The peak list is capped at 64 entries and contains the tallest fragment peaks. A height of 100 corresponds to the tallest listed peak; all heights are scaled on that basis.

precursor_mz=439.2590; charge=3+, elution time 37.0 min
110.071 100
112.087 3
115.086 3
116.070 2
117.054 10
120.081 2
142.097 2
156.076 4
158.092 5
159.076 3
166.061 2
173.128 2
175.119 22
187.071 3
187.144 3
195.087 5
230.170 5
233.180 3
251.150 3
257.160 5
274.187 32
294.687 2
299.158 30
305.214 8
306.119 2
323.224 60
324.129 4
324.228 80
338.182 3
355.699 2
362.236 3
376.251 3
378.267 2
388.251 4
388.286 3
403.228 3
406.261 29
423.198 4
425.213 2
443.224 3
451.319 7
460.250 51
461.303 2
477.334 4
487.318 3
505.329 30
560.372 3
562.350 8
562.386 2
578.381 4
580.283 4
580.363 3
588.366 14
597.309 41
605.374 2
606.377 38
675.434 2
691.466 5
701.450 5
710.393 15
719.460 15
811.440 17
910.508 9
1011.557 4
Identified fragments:
mz,ion
175.12,y1+
274.19,y2+
403.23,y3+
460.25,y4+
597.31,y5+
299.16,y5++
710.39,y6+
355.70,y6++
811.44,y7+
910.51,y8+
406.26,b1+
505.33,b2+
606.38,b3+
719.46,b4+
158.09,y1-NH3+
257.16,y2-NH3+
443.22,y4-NH3+
580.28,y5-NH3+
487.32,b2-H2O+
588.37,b3-H2O+
701.45,b4-H2O+
378.27,a1+
477.33,a2+
578.38,a3+
691.47,a4+
159.08,int(GE-CO)
187.07,int(GE)
195.09,int(HG)
251.15,int(LH)
306.12,int(HGE-H2O)
324.13,int(HGE)
423.20,int(HGEV)
110.07,imm H
112.09,imm R-NH3
305.21,whole tag
Interpretation: [+304.2071]-TVTLHGEVR (0.99)
Mass error: -2.2 ppm
Bonds covered: 8 of 8
Protein: Tenascin (TNC, P24821)
Species: Homo sapiens
Cleavage: one end was not made by the enzyme
Order taken from the database: none

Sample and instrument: Organism: Homo sapiens. Proteins were cut into peptides with trypsin. Precursors were fragmented using HCD; instrument: Orbitrap Exploris 480.